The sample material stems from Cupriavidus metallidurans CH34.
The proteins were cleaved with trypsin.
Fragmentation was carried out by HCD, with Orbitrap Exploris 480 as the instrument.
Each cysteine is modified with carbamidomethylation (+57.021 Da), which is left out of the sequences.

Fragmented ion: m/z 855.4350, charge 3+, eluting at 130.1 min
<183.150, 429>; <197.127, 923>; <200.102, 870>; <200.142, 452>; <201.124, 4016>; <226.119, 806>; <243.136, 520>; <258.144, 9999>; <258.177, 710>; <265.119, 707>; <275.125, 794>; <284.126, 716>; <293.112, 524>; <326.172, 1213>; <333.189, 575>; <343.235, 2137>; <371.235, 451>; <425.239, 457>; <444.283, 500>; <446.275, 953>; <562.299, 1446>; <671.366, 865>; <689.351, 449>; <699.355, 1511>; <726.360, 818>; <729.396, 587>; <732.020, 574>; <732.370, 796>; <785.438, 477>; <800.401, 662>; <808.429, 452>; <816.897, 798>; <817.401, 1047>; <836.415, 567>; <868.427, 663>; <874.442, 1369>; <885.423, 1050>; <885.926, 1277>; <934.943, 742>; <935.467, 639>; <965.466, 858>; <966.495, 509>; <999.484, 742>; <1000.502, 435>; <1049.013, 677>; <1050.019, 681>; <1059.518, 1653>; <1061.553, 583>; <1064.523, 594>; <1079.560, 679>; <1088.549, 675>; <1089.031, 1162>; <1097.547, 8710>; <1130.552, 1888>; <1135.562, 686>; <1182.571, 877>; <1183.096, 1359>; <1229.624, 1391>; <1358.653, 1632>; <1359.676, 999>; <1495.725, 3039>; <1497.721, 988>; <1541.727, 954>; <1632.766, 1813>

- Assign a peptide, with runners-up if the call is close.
  SLGIPVEVHHHEVAGQGQNEIGTR
Chance of being right: 99%

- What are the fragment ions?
  197.127 [int PV]; 201.124 [b2]; 243.136 [int EI]; 258.144 [b3]; 275.125 [int HH]; 326.172 [int PVE]; 333.189 [y3]; 343.235 [a4]; 371.235 [b4]; 425.239 [int PVEV]; 446.275 [y4]; 562.299 [int PVEVH]; 689.351 [y6]; 699.355 [int PVEVHH]; 800.401 [y7-NH3]; 816.897 [y15++]; 817.401 [y7]; 874.442 [y8]; 885.423 [y16++]; 885.926 [y16++ isotope]; 934.943 [y17++]; 999.484 [y18++]; 1049.013 [y19++]; 1059.518 [y10]; 1088.549 [y20-H2O++]; 1089.031 [y20-NH3++]; 1097.547 [y20++]; 1130.552 [y11]; 1182.571 [y22++]; 1229.624 [y12]; 1358.653 [y13]; 1495.725 [y14]; 1632.766 [y15]

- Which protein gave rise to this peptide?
  Glutamine synthetase (glnA, Q1LLN5), residues 204 to 227.

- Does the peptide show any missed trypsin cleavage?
  Count: 0.

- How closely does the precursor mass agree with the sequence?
  -2.3 ppm, based on a calculated m/z of 855.4370.

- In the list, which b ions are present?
  b2, b3 and b4.